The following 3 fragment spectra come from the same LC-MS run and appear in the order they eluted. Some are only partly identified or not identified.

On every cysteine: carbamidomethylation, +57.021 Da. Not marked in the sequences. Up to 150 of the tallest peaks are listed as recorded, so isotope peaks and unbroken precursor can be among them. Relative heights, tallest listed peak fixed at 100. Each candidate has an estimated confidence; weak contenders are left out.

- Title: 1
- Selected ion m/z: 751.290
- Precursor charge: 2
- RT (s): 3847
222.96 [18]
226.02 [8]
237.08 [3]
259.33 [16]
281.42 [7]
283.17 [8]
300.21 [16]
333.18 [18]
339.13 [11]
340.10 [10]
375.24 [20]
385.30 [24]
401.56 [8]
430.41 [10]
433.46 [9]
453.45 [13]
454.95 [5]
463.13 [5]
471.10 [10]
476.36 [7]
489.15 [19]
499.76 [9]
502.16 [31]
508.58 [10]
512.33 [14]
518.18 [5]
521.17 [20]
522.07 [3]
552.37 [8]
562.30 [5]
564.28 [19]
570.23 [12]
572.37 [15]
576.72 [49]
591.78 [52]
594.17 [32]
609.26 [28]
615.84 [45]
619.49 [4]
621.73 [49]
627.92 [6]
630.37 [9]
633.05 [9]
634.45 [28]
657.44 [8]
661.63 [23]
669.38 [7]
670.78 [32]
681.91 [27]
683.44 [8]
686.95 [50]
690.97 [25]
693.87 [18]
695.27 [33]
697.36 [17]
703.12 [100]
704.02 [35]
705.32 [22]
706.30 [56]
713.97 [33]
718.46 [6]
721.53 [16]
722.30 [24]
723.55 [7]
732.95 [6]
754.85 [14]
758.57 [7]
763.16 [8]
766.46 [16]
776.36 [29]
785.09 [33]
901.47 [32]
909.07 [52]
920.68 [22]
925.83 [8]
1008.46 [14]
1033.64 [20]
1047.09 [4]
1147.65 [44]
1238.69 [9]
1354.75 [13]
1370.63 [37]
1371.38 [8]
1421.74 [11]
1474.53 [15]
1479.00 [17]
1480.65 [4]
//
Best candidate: no confident match

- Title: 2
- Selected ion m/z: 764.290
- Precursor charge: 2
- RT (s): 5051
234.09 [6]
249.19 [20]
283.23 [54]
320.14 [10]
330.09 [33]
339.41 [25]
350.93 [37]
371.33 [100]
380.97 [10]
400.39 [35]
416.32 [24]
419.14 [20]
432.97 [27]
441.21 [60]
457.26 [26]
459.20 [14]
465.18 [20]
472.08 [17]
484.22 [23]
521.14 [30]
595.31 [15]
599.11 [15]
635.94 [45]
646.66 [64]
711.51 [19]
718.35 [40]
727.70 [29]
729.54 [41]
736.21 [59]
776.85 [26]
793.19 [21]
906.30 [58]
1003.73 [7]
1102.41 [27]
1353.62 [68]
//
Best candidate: unidentified

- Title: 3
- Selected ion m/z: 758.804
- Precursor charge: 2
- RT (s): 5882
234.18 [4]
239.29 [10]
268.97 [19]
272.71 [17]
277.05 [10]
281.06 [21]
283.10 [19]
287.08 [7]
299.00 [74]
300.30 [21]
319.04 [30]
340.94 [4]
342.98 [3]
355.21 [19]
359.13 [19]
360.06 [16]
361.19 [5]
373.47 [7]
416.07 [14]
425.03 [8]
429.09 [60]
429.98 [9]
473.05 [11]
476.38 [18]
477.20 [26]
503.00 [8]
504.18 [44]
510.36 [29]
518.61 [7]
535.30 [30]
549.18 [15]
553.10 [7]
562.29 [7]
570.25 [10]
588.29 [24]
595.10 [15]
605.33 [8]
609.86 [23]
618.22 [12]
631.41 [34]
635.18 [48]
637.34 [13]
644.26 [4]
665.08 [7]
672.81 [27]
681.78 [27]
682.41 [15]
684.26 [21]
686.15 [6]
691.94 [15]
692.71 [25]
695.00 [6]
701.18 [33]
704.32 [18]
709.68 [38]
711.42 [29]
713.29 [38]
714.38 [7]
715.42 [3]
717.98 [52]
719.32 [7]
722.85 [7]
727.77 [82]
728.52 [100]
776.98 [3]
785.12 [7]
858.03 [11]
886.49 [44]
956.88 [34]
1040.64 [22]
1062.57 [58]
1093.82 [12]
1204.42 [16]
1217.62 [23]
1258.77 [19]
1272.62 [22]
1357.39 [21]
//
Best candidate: not identified

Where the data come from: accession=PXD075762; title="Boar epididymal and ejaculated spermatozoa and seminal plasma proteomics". The sample comes from Sus scrofa domesticus. Sample conditions: strain: Pietrain; material: ejaculated spermatozoa; health: mature fertile; fraction: gel band 19; extract: SDS extraction, SDS-PAGE in-gel tryptic digest. The digest was prepared with trypsin. Spectra were recorded on LTQ Orbitrap Velos using CID fragmentation. Fragment m/z values are accurate only to about 0.5.